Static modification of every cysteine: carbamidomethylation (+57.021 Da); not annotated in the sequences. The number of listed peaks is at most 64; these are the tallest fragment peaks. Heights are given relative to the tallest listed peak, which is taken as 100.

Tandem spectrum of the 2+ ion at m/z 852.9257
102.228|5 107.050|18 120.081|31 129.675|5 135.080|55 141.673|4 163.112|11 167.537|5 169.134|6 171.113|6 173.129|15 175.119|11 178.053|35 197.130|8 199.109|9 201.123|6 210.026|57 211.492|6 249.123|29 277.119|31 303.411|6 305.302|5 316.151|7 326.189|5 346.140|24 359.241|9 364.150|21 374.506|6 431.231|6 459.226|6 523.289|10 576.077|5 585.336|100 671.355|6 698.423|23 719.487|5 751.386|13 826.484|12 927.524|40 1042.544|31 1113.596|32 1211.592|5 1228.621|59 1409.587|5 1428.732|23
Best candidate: FESIDADTQIPEALR
Chance of being right: 0.99
Chemical formula: C74H117N19O27
Precursor mass error: +0.1 ppm
Matched intensity: 64%
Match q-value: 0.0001
Measured neutral mass: 1703.837 Da
Fragment matches: 175.12 y1 | 359.24 y3 | 585.34 y5 | 698.42 y6 | 826.48 y7 | 927.52 y8 | 1042.54 y9 | 1113.60 y10 | 1228.62 y11 | 671.36 y12²⁺ | 1428.73 y13 | 277.12 b2 | 364.15 b3 | 1211.59 y11-NH3 | 346.14 b3-H2O | 459.23 b4-H2O | 249.12 a2 | 173.13 int. SI-CO | 201.12 int. SI | 316.15 int. SID | 120.08 imm(F)

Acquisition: Protein digestion was performed with trypsin. Fragmentation: HCD; instrument: Q Exactive.